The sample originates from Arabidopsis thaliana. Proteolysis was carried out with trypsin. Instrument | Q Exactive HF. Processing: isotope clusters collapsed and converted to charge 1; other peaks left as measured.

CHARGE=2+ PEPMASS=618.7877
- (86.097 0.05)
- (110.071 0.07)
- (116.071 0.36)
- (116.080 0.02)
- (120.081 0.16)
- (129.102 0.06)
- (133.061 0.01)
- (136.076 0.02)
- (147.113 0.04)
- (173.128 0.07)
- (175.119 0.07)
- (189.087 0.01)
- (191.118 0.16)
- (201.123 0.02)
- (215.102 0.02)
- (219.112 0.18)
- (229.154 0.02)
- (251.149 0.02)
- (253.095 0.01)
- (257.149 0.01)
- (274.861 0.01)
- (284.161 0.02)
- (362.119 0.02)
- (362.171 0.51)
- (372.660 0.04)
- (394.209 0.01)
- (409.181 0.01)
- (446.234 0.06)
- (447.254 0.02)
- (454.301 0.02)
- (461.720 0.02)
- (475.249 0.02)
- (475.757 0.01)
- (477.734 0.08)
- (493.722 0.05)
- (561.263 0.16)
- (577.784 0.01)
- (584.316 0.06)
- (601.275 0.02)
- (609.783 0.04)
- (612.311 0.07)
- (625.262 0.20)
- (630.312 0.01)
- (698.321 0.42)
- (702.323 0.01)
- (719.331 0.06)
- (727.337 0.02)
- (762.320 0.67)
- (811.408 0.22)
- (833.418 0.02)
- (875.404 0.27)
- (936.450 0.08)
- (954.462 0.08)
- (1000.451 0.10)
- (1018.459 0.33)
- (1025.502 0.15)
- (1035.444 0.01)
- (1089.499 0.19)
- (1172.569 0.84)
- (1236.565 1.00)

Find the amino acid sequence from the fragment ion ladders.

The precursor has m/z 618.7877 and charge 2+, which gives a neutral mass of 1235.561 Da.

From the C-terminus, the y series, with water plus one proton (19.018) as its origin:
y1 175.119: +156.101 = R
y3 409.181: +234.062 = a gap that may be M(+15.99) + S (this step gives no order)
y5 625.262: +216.081 = a gap that may be D + T, or E + S (this step gives no order)
y6 762.320: +137.058 = H
y7 875.404: +113.084 = L/I
y8 1018.459: +143.055 = E(+14.02)
y9 1089.499: +71.040 = A
Going from the last y ion to the whole peptide (MH+): 147.07 = F

The b series goes from the N-terminus, and its starting value is a proton (1.007):
b2 219.112: +218.105 = a gap that may be A + F (this step gives no order)
b3 362.171: +143.059 = E(+14.02)
b4 475.249: +113.078 = L/I
b5 612.311: +137.062 = H
b6 727.337: +115.026 = D

The complement of y 409.181 lies 101.06 from b 727.337: T

Reading, N- to C-terminus: FAE(me)LHDT[234.062 Da]R (unresolved stretches are given as masses). Read L as L or I.

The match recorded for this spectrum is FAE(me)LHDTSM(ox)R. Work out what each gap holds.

234.062 Da is SM(ox), whose residues add up to 234.067.
Total: 1235.560 Da calculated, 1235.561 Da from the precursor.

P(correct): 0.90
What each peak is:
175.119,y1
409.181,y3
625.262,y5
762.320,y6
875.404,y7
1018.459,y8
1089.499,y9
219.112,b2
362.171,b3
475.249,b4
612.311,b5
727.337,b6
446.234,y4-CH4SO
561.263,y5-CH4SO
698.321,y6-CH4SO
372.660,y6-H2O(2+)
811.408,y7-CH4SO
954.462,y8-CH4SO
1000.451,y8-H2O
1025.502,y9-CH4SO
191.118,a2
584.316,a5
609.783,precursor-H2O(2+)
1236.565,precursor
189.087,int TS
215.102,int AE(me)
229.154,int E(me)L-CO
251.149,int LH
253.095,int HD
257.149,int E(me)L
394.209,int E(me)LH
86.097,L/I immonium
110.071,H immonium
120.081,F immonium